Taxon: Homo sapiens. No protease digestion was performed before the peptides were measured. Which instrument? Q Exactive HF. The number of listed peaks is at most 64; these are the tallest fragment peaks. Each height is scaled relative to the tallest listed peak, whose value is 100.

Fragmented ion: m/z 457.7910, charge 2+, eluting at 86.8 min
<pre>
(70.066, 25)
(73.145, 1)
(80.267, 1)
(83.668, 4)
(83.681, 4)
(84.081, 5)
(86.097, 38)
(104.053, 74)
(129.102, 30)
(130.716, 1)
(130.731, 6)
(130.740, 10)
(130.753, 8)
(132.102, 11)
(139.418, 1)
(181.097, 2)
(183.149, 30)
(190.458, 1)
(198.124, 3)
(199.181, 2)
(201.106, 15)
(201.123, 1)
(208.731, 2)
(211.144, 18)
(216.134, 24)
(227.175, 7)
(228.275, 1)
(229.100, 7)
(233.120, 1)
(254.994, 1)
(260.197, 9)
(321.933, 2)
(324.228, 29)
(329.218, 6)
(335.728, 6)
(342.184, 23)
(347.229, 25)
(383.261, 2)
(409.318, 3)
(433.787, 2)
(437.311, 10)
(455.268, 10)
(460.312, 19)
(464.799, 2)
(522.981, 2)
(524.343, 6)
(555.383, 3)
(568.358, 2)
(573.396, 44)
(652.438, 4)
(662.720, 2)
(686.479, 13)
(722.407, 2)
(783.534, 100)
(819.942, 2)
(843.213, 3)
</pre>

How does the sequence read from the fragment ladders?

The precursor is at m/z 457.7910, its charge is 2+, and its neutral mass is 913.567 Da.

y-ion series, C-terminus onward, starting at 19.018 (water plus a proton):
y1 132.102: +113.084 = L/I
y2 260.197: +128.095 = K
y3 347.229: +87.032 = S
y4 460.312: +113.083 = L/I
y5 573.396: +113.084 = L/I
y6 686.479: +113.083 = L/I
y7 783.534: +97.055 = P
Beyond the last y ion, up to the whole peptide (MH+): 131.04 = M

The b series goes from the N-terminus, and its starting value is a proton (1.007):
b2 229.100: +228.093 = a gap that fits D + L/I, or E + V, or M + P, or N + N (order open)
b3 342.184: +113.084 = L/I
b4 455.268: +113.084 = L/I
b5 568.358: +113.090 = L/I
From the last b ion to the whole peptide (MH+ - H2O): 328.21 = residues left unassigned

This spectrum was matched to MPILISKI, which has a computed mass of 913.567 Da. These steps cannot tell L from I.

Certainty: secure, 99%
Annotation:
- 70.066: imm P
- 84.081: imm K-NH3
- 86.097: imm L/I
- 104.053: imm M
- 132.102: y1+
- 183.149: PI-CO internal
- 198.124: SK-H2O internal
- 199.181: IL-CO internal
- 201.106: a2+
- 201.123: IS internal
- 211.144: PI internal
- 216.134: SK internal
- 227.175: IL internal
- 229.100: b2+
- 260.197: y2+
- 324.228: PIL internal
- 329.218: y3-H2O+
- 342.184: b3+
- 347.229: y3+
- 383.261: y7-H2O++
- 437.311: PILI internal
- 455.268: b4+
- 460.312: y4+
- 524.343: PILIS internal
- 555.383: y5-H2O+
- 568.358: b5+
- 573.396: y5+
- 652.438: PILISK internal
- 686.479: y6+
- 783.534: y7+